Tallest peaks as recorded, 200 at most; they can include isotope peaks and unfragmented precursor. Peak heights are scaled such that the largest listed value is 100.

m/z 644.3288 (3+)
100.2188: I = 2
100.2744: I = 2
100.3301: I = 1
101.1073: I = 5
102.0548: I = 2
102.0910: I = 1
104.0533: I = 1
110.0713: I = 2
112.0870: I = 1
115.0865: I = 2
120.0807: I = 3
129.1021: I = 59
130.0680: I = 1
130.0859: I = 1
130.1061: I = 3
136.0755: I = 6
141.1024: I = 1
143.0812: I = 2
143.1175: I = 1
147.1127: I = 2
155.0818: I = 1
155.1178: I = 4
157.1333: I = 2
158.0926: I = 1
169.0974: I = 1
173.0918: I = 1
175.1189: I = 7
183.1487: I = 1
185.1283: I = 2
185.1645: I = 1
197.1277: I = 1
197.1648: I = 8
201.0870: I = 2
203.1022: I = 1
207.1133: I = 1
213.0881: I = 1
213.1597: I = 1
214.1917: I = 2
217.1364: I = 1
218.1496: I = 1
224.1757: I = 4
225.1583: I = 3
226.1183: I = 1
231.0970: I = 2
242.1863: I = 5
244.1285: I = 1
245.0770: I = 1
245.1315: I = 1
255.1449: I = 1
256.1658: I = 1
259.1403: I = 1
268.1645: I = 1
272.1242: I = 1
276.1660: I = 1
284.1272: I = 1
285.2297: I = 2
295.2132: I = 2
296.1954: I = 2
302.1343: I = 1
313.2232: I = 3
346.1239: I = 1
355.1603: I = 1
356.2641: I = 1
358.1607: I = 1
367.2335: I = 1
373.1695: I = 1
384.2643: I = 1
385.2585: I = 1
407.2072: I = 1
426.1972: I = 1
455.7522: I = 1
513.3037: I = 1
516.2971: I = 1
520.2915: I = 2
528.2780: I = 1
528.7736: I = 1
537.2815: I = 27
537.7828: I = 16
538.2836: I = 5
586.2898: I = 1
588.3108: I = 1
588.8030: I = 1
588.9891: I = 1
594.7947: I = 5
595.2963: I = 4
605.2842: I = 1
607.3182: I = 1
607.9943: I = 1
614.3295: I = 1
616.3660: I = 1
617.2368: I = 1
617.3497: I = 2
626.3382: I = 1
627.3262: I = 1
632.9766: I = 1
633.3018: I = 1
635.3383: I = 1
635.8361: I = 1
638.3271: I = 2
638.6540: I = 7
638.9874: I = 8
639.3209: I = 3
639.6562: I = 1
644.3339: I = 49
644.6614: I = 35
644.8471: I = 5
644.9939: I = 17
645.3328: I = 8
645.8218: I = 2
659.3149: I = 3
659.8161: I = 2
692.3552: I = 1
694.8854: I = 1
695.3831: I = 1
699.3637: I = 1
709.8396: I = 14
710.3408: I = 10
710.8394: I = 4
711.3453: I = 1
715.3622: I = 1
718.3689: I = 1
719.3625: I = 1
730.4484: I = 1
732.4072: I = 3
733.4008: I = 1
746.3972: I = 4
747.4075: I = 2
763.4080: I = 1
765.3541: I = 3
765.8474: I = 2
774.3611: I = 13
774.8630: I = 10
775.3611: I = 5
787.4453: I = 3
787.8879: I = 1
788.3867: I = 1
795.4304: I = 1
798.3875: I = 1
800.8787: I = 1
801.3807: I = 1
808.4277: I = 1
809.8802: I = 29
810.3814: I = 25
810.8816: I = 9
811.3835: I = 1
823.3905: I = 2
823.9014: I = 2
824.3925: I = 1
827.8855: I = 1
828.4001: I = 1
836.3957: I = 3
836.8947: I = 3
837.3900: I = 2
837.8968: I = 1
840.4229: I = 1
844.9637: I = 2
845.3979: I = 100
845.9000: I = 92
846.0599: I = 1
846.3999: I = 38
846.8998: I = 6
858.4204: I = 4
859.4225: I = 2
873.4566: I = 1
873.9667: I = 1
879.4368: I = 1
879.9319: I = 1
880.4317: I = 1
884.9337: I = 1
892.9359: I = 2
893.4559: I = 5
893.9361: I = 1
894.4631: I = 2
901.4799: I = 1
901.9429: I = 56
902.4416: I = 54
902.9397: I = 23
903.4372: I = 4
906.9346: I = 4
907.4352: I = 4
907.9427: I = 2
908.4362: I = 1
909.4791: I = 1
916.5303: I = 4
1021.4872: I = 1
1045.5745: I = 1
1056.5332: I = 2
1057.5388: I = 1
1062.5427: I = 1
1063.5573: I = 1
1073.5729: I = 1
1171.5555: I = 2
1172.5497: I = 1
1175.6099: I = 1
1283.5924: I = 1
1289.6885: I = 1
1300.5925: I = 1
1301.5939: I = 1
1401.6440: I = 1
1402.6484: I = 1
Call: KLAAETEDYFSRLMTR
Confidence in the match: 99%
PTMs: none
Molecular formula: C84H135N23O27S
Calculated monoisotopic mass: 1929.9618 Da
Share of listed intensity explained: 70%
Bond coverage: 13 of 15
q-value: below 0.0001
From protein: Glycoside hydrolase family 95 (Amuc_0186, B2UM81)
Protein's organism: Akkermansia muciniphila
Peaks accounted for: [(175.1189, "y1"), (276.1660, "y2"), (407.2072, "y3"), (520.2915, "y4"), (455.7522, "y7++"), (537.2815, "y8++"), (594.7947, "y9++"), (659.3149, "y10++"), (709.8396, "y11++"), (774.3611, "y12++"), (809.8802, "y13++"), (845.3979, "y14++"), (901.9429, "y15++"), (242.1863, "b2"), (313.2232, "b3"), (384.2643, "b4"), (513.3037, "b5"), (858.4204, "b8"), (1021.4872, "b9"), (158.0926, "y1-NH3"), (259.1403, "y2-NH3"), (746.3972, "y6-NH3"), (1056.5332, "y8-NH3"), (528.2780, "y8-H2O++"), (528.7736, "y8-NH3++"), (1171.5555, "y9-NH3"), (1300.5925, "y10-NH3"), (1401.6440, "y11-NH3"), (765.3541, "y12-H2O++"), (800.8787, "y13-H2O++"), (836.3957, "y14-H2O++"), (892.9359, "y15-H2O++"), (224.1757, "b2-H2O"), (225.1583, "b2-NH3"), (295.2132, "b3-H2O"), (296.1954, "b3-NH3"), (367.2335, "b4-NH3"), (101.1073, "a1"), (214.1917, "a2"), (285.2297, "a3"), (356.2641, "a4"), (638.3271, "p-H2O+++"), (638.6540, "p-NH3+++"), (115.0865, "internal-AA-CO"), (143.0812, "internal-AA"), (157.1333, "internal-LA-CO"), (173.0918, "internal-AE-CO"), (185.1283, "internal-LA"), (201.0870, "internal-AE"), (203.1022, "internal-ET-CO"), (213.0881, "internal-ET-H2O"), (217.1364, "internal-LM-CO"), (231.0970, "internal-ET"), (245.0770, "internal-ED"), (245.1315, "internal-LM"), (256.1658, "internal-LAA"), (272.1242, "internal-AAE"), (302.1343, "internal-AET"), (346.1239, "internal-TED"), (373.1695, "internal-AAET"), (102.0548, "imm(E)"), (104.0533, "imm(M)"), (112.0870, "imm(R-NH3)"), (120.0807, "imm(F)"), (136.0755, "imm(Y)"), (537.7828, "y8++ 13C"), (538.2836, "y8++ 13C2"), (595.2963, "y9++ 13C"), (638.9874, "p-NH3+++ 13C"), (639.3209, "p-NH3+++ 13C2"), (639.6562, "p-NH3+++ 13C3"), (659.8161, "y10++ 13C"), (710.3408, "y11++ 13C"), (710.8394, "y11++ 13C2"), (711.3453, "y11++ 13C3"), (747.4075, "y6-NH3 13C"), (774.8630, "y12++ 13C"), (775.3611, "y12++ 13C2"), (801.3807, "y13-H2O++ 13C"), (810.3814, "y13++ 13C"), (810.8816, "y13++ 13C2"), (811.3835, "y13++ 13C3"), (836.8947, "y14-H2O++ 13C"), (837.3900, "y14-H2O++ 13C2"), (837.8968, "y14-H2O++ 13C3"), (845.9000, "y14++ 13C"), (846.3999, "y14++ 13C2"), (846.8998, "y14++ 13C3"), (859.4225, "b8 13C"), (902.4416, "y15++ 13C"), (902.9397, "y15++ 13C2"), (903.4372, "y15++ 13C3"), (1057.5388, "y8-NH3 13C"), (1172.5497, "y9-NH3 13C"), (1301.5939, "y10-NH3 13C"), (1402.6484, "y11-NH3 13C")]

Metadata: The sample is from Akkermansia muciniphila ATCC BAA-835. Sample conditions: strain: MucT (ATCC BAA-835); material: cells; medium: basal medium; treatment: vehicle control; time: 21 h. Proteolytic enzyme: trypsin. Acquired on Orbitrap Exploris 480 with HCD.